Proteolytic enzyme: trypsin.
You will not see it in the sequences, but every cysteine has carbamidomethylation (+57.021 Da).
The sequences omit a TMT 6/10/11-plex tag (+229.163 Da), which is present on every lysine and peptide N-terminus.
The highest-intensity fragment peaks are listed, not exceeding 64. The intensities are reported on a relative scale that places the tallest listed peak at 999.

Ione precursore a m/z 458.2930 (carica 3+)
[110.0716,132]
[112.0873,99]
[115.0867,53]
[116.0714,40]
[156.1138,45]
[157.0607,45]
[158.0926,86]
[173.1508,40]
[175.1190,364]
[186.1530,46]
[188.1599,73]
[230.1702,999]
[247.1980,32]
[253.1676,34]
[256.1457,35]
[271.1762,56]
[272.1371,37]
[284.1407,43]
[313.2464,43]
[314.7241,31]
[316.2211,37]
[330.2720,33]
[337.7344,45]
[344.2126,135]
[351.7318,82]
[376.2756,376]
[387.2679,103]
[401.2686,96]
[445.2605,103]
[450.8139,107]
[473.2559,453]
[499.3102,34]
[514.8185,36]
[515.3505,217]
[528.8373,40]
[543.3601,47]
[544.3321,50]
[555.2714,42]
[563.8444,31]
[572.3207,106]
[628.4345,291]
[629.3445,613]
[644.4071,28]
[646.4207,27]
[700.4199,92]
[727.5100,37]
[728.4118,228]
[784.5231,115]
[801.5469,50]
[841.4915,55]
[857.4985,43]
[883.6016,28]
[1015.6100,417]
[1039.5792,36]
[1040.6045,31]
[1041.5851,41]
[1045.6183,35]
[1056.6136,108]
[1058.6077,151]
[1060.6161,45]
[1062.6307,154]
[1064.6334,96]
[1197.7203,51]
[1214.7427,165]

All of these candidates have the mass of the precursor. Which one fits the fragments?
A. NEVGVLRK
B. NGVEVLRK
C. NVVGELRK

A

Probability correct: 0.99
Fragment annotation:
230.1702 → cleaved tag
629.3445 → b4
473.2559 → b2
376.2756 → y1
628.4345 → y3-NH3
728.4118 → b5
515.3505 → y2-NH3
344.2126 → b1
784.5231 → y5-NH3
450.8139 → y6(2+)
572.3207 → b3
445.2605 → a2
112.0873 → immonium R-NH3
700.4199 → a5
841.4915 → b6
801.5469 → y5
544.3321 → a3
316.2211 → a1
727.5100 → y4-NH3
499.3102 → b7(2+)
314.7241 → y3-NH3(2+)
883.6016 → y6-NH3